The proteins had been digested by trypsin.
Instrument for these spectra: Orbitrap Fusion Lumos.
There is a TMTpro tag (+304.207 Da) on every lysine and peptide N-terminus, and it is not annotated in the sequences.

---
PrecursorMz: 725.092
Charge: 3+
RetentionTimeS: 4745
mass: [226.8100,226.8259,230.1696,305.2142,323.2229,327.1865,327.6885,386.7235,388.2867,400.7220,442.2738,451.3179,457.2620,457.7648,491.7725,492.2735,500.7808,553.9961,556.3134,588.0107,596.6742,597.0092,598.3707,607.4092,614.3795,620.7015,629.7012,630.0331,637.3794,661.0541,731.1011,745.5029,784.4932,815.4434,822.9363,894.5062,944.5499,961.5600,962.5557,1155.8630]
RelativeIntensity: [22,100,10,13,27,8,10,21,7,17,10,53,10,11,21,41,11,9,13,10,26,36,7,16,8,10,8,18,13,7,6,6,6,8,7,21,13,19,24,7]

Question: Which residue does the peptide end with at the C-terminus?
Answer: The residue is lysine (K).

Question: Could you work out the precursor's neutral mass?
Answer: (m/z − 1.00728) × 3 = 2172.254 Da.

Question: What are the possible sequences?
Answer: HNPFLSLVPEQGVK
Assignment confidence: 0.99

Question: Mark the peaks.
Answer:
- y1, 451.32
- y3, 607.41
- y6, 961.56
- b1, 442.27
- b2, 556.31
- b3++, 327.19
- b4++, 400.72
- b5++, 457.26
- b6++, 500.78
- b6-H2O++, 491.77
- intact tag, 305.21
- b5++ 13C, 457.76

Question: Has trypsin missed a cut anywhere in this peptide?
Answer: No.